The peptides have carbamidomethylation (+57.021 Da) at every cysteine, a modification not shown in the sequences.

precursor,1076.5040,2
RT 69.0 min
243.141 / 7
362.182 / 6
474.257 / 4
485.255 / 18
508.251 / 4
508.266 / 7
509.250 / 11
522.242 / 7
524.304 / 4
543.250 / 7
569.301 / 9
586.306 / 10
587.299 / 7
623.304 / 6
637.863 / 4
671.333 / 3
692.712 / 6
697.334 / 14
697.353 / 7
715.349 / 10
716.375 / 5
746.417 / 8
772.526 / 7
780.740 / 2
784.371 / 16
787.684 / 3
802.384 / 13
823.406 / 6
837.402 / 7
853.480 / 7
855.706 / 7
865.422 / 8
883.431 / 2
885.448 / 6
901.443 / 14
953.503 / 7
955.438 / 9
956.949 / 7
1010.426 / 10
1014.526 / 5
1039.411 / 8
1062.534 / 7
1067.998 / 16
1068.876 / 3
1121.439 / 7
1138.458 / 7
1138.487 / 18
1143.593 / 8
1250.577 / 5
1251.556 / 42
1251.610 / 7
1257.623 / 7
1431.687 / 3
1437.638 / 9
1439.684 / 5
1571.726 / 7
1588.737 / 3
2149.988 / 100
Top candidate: EILETESVLQDDGSAGFGER - 99%
Molecular formula: C90H142N24O37
Monoisotopic mass: 2150.9968 Da
Precursor mass error: -1.5 ppm
Matched intensity: 40%
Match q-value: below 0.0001
Protein match: A-kinase anchoring protein 12 (AKAP12, A0A3Q1MSB2)
Residues: 1632-1651
Organism: Bos taurus
Residues whose order the peaks leave open: E1-I2, L3-E4, D12-G16, F17-R20
Peak annotations: 485.255 b4 | 508.251 y4 | 586.306 b5 | 697.334 b6-18 | 715.349 b6 | 784.371 b7-18 | 802.384 b7 | 883.431 b8-18 | 901.443 b8 | 955.438 y18(2+) | 1010.426 y10 | 1014.526 b9 | 1067.998 prec-17(2+) | 1121.439 y11-17 | 1138.487 y11 | 1251.556 y12 | 1257.623 b11 | 1437.638 y14

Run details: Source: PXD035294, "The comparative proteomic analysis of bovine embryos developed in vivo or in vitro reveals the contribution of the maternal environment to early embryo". Sample origin: Bos taurus. Enzyme: trypsin. These spectra were measured on timsTOF.